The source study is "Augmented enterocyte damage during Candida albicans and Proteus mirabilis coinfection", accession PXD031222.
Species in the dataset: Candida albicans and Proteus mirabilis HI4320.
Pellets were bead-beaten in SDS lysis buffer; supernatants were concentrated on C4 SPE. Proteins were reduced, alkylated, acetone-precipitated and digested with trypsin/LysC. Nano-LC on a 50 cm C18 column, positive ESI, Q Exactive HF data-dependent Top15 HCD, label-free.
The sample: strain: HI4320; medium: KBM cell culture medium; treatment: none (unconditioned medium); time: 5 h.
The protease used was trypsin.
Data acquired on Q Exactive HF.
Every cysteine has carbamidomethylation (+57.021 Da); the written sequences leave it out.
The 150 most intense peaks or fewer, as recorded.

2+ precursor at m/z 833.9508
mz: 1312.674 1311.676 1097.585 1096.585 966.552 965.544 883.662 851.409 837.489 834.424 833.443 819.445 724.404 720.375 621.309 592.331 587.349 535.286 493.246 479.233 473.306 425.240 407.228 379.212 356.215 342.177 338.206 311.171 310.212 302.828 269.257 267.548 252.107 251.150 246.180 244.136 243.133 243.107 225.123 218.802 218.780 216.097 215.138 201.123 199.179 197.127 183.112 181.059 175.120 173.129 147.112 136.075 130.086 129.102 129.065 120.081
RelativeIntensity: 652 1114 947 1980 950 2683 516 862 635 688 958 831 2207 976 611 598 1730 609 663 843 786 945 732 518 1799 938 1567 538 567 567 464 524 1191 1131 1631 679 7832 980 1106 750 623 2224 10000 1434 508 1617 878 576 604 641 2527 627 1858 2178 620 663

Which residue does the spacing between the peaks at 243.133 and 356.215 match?
Here the gap is 113.082, a match for leucine or isoleucine (L/I) with its residue mass of 113.084.

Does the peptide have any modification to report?
No modifications to list.

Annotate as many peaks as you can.
215.138 = a2 | 243.133 = b2 | 965.544 = y9 | 147.112 = y1 | 216.097 = internal SQ | 724.404 = y6 | 129.102 = y1-H2O | 1096.585 = y10 | 130.086 = y1-NH3 | 356.215 = b3 | 587.349 = y5 | 246.180 = y2 | 338.206 = b3-H2O | 201.123 = internal LS | 252.107 = internal HN | 251.150 = internal LH | 1311.676 = y12 | 225.123 = b2-H2O | 243.107 = internal NQ | 966.552 = y9 M+1 | 1097.585 = y10 M+1 | 425.240 = b4-H2O | 342.177 = internal NQV | 183.112 = internal LS-H2O | 479.233 = internal HNQV | 473.306 = y4 | 244.136 = b2 M+1 | 493.246 = internal LHNQ | 1312.674 = y12 M+1 | 173.129 = internal LS-CO | 837.489 = y7 | 129.065 = internal GA

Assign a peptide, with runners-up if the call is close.
ELLSQMGALHNQVVK (confidence 0.99)

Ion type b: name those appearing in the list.
b2 and b3.

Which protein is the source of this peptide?
Aspartate-semialdehyde dehydrogenase (asd, B4F0U9, Proteus mirabilis), residues 174 to 188.